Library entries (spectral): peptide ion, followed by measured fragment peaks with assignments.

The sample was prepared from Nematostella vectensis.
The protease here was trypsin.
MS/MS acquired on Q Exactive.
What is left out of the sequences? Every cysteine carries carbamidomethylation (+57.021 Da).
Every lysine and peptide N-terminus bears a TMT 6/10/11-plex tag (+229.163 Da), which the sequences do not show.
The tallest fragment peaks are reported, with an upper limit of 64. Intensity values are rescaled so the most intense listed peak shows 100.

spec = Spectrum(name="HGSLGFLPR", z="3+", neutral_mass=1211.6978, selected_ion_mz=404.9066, msms={110.071: (2, "Imm-H"), 112.087: (2, "Imm-R-NH3"), 115.086: 3, 116.070: 1, 117.066: (1, "internal-GS-CO"), 120.080: (30, "Imm-F"), 136.589: (1, "y2++"), 140.081: 4, 145.060: (1, "internal-GS"), 156.076: 1, 157.108: (1, "y1-H2O"), 158.092: (4, "y1-NH3"), 173.127: 4, 175.118: (19, "y1"), 176.159: 5, 177.101: (10, "internal-GF-CO"), 183.616: 2, 205.096: (5, "internal-GF"), 212.138: 5, 224.136: 1, 230.150: 2, 230.169: (11, "whole tag"), 233.164: 4, 254.160: (1, "y2-H2O"), 270.258: 2, 272.170: (29, "y2"), 286.253: 1, 315.251: 3, 318.179: (3, "internal-LGF"), 339.233: (18, "a1"), 367.228: (42, "b1"), 376.303: 100, 385.254: (14, "y3"), 396.254: (11, "a2"), 424.249: (24, "b2"), 465.275: 23, 481.270: 2, 483.286: (22, "a3"), 493.270: (28, "b3-H2O"), 509.281: 30, 511.281: (33, "b3"), 532.322: (12, "y4"), 560.349: 1, 578.358: 12, 589.343: (46, "y5"), 596.369: (6, "a4"), 606.353: (2, "b4-H2O"), 624.364: (4, "b4"), 663.374: (3, "b5-H2O"), 681.385: (11, "b5"), 702.427: (6, "y6"), 800.459: (2, "a6"), 808.478: 2, 828.452: (1, "b6")})
Conf.: confident

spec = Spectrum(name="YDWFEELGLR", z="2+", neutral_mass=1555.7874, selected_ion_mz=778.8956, msms={102.054: (5, "Imm-E"), 110.070: 1, 112.086: (3, "Imm-R-NH3"), 115.085: 2, 116.069: 2, 120.079: (6, "Imm-F"), 136.074: (2, "Imm-Y"), 143.116: 3, 156.111: 2, 158.090: (7, "y1-NH3"), 158.134: 1, 171.111: 3, 174.095: 2, 175.117: (25, "y1"), 176.157: 4, 186.151: 3, 188.157: 4, 229.183: 100, 250.188: 1, 259.089: 2, 271.173: (3, "y2-NH3"), 277.115: 2, 288.199: (1, "y2"), 294.118: 3, 302.110: 2, 311.260: 2, 328.194: (4, "y3-NH3"), 345.220: (2, "y3"), 351.139: 4, 365.234: (5, "a1"), 369.148: 3, 376.271: 1, 393.228: (6, "b1"), 406.156: (2, "internal-FEE"), 436.270: 1, 441.276: (2, "y4-NH3"), 451.227: 1, 458.303: (11, "y4"), 508.254: (20, "b2"), 550.329: 13, 587.344: (6, "y5"), 666.336: (2, "a3"), 694.331: (5, "b3"), 716.383: (1, "y6"), 770.387: 3, 813.404: (2, "a4"), 841.398: (5, "b4"), 863.449: (2, "y7"), 970.438: (6, "b5"), 1049.529: (10, "y8"), 1071.485: (2, "a6"), 1099.479: (6, "b6"), 1100.482: 12, 1164.553: (3, "y9"), 1165.558: 7, 1212.567: (1, "b7"), 1213.564: 4, 1269.582: (1, "b8"), 1270.585: 6, 1328.616: 5, 1381.634: 1, 1382.630: 5, 1398.653: 2, 1399.651: 16})
Conf.: confident